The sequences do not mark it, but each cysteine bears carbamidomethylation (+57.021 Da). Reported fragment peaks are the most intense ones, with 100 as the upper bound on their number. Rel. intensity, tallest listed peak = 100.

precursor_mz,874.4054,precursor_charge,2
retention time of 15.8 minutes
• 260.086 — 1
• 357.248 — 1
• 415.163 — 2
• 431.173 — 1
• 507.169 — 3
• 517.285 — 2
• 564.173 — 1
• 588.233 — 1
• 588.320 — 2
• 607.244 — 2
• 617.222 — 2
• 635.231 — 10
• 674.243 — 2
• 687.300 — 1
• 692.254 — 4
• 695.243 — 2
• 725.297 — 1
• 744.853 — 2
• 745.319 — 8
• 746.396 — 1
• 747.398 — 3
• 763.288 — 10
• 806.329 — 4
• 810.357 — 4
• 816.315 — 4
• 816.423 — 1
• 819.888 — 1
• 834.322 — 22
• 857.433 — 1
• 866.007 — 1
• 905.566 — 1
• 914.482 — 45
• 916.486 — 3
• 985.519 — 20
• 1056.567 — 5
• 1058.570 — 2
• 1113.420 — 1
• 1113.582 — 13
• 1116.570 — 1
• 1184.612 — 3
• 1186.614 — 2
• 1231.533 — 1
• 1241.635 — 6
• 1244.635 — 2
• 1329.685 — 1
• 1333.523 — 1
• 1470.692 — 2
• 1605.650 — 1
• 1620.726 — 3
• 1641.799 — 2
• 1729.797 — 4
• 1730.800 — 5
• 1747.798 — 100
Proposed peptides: {"GAMCSGAGAAPAGTACPLK": "99%"}
Modifications: only the fixed ones
Explained intensity: 81%
Bonds covered: 11 of 18
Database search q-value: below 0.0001
Observed mass: 1746.796 Da
Order taken from the database: G1-M3, C4-S5, P11-A12, G13-T14, P17-K19
Ions assigned: 357.248 -> y3, 507.169 -> b5, 517.285 -> y4, 588.320 -> y5, 617.222 -> b7-H2O, 635.231 -> b7, 674.243 -> b8-H2O, 692.254 -> b8, 744.853 -> y16^2, 746.396 -> y7, 763.288 -> b9, 806.329 -> a10, 816.315 -> b10-H2O, 834.322 -> b10, 914.482 -> y9, 985.519 -> y10, 1056.567 -> y11, 1113.582 -> y12, 1184.612 -> y13, 1231.533 -> b15, 1241.635 -> y14, 1470.692 -> y16-H2O, 1747.798 -> p

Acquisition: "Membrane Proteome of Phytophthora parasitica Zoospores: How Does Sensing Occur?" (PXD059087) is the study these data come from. The sample was obtained from Phytophthora nicotianae. Recorded for this sample: material: zoospore flagella membrane fraction; time: zoospore stage; medium: V8 liquid medium, then 2% water agar for 7 days, zoospores released in water; extract: membrane-enriched (Mem-PER), SDS-PAGE gel band in-gel tryptic digest. The digesting enzyme was trypsin. Instrument of acquisition: timsTOF Pro.